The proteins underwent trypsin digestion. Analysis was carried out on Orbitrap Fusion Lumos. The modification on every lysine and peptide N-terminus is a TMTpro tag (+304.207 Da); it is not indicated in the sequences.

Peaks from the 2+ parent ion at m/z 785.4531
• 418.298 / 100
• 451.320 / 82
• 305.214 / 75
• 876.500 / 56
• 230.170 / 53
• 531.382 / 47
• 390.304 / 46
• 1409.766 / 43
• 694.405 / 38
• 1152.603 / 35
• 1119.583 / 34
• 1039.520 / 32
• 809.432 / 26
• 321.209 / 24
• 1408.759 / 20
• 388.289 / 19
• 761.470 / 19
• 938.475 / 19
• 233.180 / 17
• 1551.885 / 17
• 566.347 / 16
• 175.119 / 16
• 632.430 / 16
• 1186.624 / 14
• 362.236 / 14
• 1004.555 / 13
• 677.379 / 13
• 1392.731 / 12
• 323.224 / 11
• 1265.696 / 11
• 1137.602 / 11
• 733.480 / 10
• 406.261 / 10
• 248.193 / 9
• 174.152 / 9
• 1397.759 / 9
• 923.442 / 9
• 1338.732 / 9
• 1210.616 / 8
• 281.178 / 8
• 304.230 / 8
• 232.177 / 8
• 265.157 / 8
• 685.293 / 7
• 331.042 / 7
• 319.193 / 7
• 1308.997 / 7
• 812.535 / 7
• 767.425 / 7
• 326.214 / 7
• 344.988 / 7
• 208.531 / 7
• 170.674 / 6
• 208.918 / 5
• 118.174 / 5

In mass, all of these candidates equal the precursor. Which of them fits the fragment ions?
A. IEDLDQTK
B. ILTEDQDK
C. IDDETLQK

Choice B, ILTEDQDK.

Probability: 0.99
Assigned peaks: 305.214 -> intact tag | 390.304 -> a1 | 418.298 -> b1 | 451.320 -> y1 | 531.382 -> b2 | 566.347 -> y2 | 632.430 -> b3 | 677.379 -> y3-NH3 | 694.405 -> y3 | 733.480 -> a4 | 761.470 -> b4 | 809.432 -> y4 | 876.500 -> b5 | 938.475 -> y5 | 1004.555 -> b6 | 1039.520 -> y6 | 1119.583 -> b7 | 1152.603 -> y7